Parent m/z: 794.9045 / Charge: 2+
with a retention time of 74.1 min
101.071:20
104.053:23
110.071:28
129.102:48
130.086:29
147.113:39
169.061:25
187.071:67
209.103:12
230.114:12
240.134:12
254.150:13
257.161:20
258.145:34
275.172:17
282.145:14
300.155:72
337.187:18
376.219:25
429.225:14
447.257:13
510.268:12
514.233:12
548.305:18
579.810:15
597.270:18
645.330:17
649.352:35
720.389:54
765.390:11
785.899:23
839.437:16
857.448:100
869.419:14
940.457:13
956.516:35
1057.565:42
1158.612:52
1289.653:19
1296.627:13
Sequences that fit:
#1 EGLMTTVHATTATQK: 0.99
Modified residues: none
Monoisotopic mass: 1587.7927 Da
Error: +1.1 ppm
Share of listed intensity explained: 92%
Bond coverage: 13 of 14
Neutral mass: 1587.794 Da
Cleavage: one end was not made by the enzyme
Residues whose order the peaks leave open: E1-G2
Explained peaks: 101.07 immonium Q | 104.05 immonium M | 110.07 immonium H | 129.10 y1-H2O | 130.09 y1-NH3 | 147.11 y1 | 169.06 b2-H2O | 187.07 b2 | 209.10 int. HA | 230.11 int. TQ | 257.16 y2-H2O | 258.15 y2-NH3 | 275.17 y2 | 282.15 b3-H2O | 300.16 b3 | 376.22 y3 | 429.23 y8 2+ | 447.26 y4 | 514.23 b5-H2O | 548.31 y5 | 579.81 y11 2+ | 645.33 y12 2+ | 649.35 y6 | 720.39 y7 | 785.90 precursor-H2O 2+ | 839.44 y8-H2O | 857.45 y8 | 869.42 b8 | 940.46 b9 | 956.52 y9 | 1057.57 y10 | 1158.61 y11 | 1289.65 y12 | 1296.63 b13-H2O

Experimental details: Digestion: trypsin. Fragmentation mode: HCD.